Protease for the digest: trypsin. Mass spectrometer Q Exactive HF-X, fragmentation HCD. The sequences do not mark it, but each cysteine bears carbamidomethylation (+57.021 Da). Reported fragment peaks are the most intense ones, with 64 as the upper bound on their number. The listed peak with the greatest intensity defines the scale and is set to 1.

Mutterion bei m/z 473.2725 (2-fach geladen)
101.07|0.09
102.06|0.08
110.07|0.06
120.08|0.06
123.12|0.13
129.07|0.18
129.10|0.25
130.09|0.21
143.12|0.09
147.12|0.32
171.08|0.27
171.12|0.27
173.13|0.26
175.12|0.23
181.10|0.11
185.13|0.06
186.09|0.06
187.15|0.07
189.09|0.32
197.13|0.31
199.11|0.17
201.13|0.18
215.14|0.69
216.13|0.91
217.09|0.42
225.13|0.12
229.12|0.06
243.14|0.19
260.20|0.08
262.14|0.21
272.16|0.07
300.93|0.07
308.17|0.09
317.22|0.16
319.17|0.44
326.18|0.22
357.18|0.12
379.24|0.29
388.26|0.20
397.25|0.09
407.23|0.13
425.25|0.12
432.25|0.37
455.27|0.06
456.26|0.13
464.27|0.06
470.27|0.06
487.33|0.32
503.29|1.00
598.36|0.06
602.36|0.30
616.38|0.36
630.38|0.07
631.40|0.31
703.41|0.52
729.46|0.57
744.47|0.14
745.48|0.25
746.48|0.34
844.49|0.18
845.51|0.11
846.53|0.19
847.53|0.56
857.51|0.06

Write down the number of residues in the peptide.
It has 9 residues.

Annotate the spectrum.
102.06 = E immonium | 129.10 = y1-H2O | 130.09 = y1-NH3 | 147.12 = y1 | 189.09 = a2 | 217.09 = b2 | 260.20 = y2 | 317.22 = y3 | 357.18 = internal-EVAG | 388.26 = y4 | 487.33 = y5 | 598.36 = y6-H2O | 616.38 = y6 | 729.46 = y7 | 844.49 = y8

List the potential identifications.
- TDLEVAGIK (confidence 99%)
Apparently also in the isolation window: ELTVALGDK (2+, m/z 473.27): 243.14 = b2 | 262.14 = y2 | 319.17 = y3 | 432.25 = y4 | 503.29 = y5 | 602.36 = y6 | 703.41 = y7